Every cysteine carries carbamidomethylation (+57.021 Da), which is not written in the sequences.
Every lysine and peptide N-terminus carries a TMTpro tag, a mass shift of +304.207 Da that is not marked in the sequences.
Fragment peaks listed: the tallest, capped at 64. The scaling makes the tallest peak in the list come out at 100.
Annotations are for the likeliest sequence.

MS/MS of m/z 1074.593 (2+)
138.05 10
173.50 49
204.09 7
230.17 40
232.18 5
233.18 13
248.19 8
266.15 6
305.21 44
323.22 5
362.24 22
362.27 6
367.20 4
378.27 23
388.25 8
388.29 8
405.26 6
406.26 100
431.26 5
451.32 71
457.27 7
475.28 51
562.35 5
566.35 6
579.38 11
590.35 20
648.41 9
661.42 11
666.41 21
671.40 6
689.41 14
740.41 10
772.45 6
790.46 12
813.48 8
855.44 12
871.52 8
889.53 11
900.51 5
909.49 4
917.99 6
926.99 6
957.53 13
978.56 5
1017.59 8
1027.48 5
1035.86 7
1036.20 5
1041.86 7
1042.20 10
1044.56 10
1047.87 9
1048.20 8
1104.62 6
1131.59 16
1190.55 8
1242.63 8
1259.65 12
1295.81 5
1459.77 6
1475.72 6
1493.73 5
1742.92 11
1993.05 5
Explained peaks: 451.32 = y1 +K, 579.38 = y2 +Q, 666.41 = y3 +S, 813.48 = y4 +F, 900.51 = y5 +S, 957.53 = y6 +G, 1044.56 = y7 +S, 1131.59 = y8 +S, 1259.65 = y9 +Q, 1459.77 = y11 +TV, 1742.92 = y14 +PSV, 406.26 = b1 +T, 590.35 = b3 +PS, 689.41 = b4 +V, 790.46 = b5 +T, 889.53 = b6 +V, 1017.59 = b7 +Q, 1104.62 = b8 +S, 1242.63 = y9-NH3, 671.40 = b4-H2O, 772.45 = b5-H2O, 871.52 = b6-H2O, 378.27 = a1, 562.35 = a3, 661.42 = a4, 305.21 = intact tag
Possible sequences: {"TPSVTVQSSGSFSQK": "99%"}
Mods: only the fixed ones
Calculated mass: 2147.1719 Da
Share of listed intensity explained: 54%
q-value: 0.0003
Observed mass: 2147.171 Da
Order taken from the database: P2-S3

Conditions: The sample was sourced from Rattus norvegicus. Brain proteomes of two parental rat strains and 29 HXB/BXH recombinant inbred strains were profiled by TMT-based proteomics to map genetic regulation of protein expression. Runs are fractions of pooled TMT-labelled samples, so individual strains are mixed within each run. Digestion: trypsin. Spectra were acquired by HCD fragmentation; the instrument was Orbitrap Fusion.